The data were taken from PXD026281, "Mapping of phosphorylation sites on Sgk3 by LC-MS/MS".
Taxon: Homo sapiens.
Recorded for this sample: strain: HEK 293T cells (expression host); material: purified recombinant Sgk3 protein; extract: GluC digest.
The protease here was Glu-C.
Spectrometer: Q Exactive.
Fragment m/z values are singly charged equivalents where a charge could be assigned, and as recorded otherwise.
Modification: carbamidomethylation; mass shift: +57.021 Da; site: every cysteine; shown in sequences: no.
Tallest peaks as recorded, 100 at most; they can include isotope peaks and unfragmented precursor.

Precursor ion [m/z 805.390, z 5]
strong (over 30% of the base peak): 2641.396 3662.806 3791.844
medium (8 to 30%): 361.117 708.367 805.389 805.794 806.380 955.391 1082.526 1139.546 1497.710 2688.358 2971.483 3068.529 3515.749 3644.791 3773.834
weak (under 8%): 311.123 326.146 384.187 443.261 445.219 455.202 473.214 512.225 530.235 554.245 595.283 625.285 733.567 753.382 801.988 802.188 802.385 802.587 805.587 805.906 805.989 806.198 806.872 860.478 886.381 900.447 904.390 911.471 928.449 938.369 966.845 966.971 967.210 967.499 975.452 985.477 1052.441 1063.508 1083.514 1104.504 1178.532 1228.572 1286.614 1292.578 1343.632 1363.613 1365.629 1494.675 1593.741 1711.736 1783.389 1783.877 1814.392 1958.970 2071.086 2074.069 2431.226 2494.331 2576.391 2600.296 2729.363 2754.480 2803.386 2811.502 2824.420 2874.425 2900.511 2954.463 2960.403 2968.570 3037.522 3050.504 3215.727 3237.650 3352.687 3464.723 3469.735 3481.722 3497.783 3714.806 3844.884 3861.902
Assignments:
mz,ion
311.123,y2
361.117,b3
443.261,internal-KAKD
554.245,y4
595.283,internal-PPRDE
625.285,y5
753.382,y6
801.988,precursor-NH3^5
802.188,precursor-NH3^5 isotope
802.385,precursor-NH3^5 2nd isotope
802.587,precursor-NH3^5 3rd isotope
805.389,precursor^5
805.587,precursor^5 isotope
805.794,precursor^5 2nd isotope
805.989,precursor^5 3rd isotope
900.447,y7
938.369,b8-NH3
955.391,b8
1052.441,b9
1063.508,y8
1178.532,y9
1292.578,y10
1363.613,y11
1783.389,y31++
1783.877,y31++ isotope
2688.358,y23
2803.386,y24
2874.425,y25
2954.463,y26-NH3
2960.403,b27
2971.483,y26
3050.504,y27-H2O
3068.529,y27
3644.791,y32-H2O
3662.806,y32
3773.834,y33-H2O
3791.844,y33
3844.884,y34-H2O
Peptide candidates: {"CAEPPRDEPPADGALKRAEELKTQANDYFKAKDYE": 0.99}
Mods: only the fixed ones
Elemental formula: C174H268N48O60S
Calculated monoisotopic mass: 4021.9116 Da
Matched intensity: 60%
Backbone bonds with an ion: 17 of 34
Order not shown by the fragments: C1-A2, P5-E8, G13-Q24, K32-D33, Y34-E35